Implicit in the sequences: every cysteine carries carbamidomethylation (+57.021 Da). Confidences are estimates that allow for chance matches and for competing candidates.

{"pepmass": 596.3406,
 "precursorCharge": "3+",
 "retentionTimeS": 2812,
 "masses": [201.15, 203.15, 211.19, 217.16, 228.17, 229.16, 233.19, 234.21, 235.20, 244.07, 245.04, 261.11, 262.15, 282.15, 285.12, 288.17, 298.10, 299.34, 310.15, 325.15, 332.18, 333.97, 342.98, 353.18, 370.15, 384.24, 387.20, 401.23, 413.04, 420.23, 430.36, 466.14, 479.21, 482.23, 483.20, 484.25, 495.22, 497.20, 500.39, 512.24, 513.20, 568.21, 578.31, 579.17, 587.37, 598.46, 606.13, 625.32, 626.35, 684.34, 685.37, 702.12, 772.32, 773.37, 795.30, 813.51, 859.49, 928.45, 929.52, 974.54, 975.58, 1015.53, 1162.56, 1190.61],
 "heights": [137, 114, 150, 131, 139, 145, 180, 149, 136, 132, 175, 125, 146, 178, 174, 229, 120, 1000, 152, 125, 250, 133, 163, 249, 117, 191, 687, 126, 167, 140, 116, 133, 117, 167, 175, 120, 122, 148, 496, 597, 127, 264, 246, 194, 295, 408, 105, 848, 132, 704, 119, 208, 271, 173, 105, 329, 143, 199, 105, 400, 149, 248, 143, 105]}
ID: KGVQVIFSDESPIVIR, 99%
Mods: none
Calculated monoisotopic mass: 1785.9989 Da
Mass error: +0.6 ppm
From protein: tRNA threonylcarbamoyladenosine dehydratase (tcdA, O32037)
Protein's organism: Bacillus subtilis
Neutral mass: 1786.000 Da
Residues whose order the peaks leave open: K1-V3, Q4-V5, I15-R16
Peak assignments: 285.12 b3 | 288.17 y2 | 299.34 y5 2+ | 370.15 y3-NH3 | 387.20 y3 | 430.36 b8 2+ | 495.22 b5-NH3 | 500.39 y4 | 512.24 b5 | 513.20 b5 isotope | 625.32 b6 | 626.35 b6 isotope | 684.34 y6 | 685.37 y6 isotope | 772.32 b7 | 773.37 b7 isotope | 813.51 y7 | 859.49 b8 | 928.45 y8 | 929.52 y8 isotope | 974.54 b9 | 975.58 b9 isotope | 1015.53 y9 | 1162.56 y10 | 1190.61 b11

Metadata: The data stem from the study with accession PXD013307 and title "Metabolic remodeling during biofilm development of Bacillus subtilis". Species of origin: Bacillus subtilis subsp. subtilis NCIB 3610 = ATCC 6051 = DSM 10. Sample conditions: strain: NCIB 3610; material: pellicle biofilm cells; time: 28 h. The proteins had been digested by trypsin. Acquired with HCD fragmentation. Fragment m/z values are accurate only to about 0.5.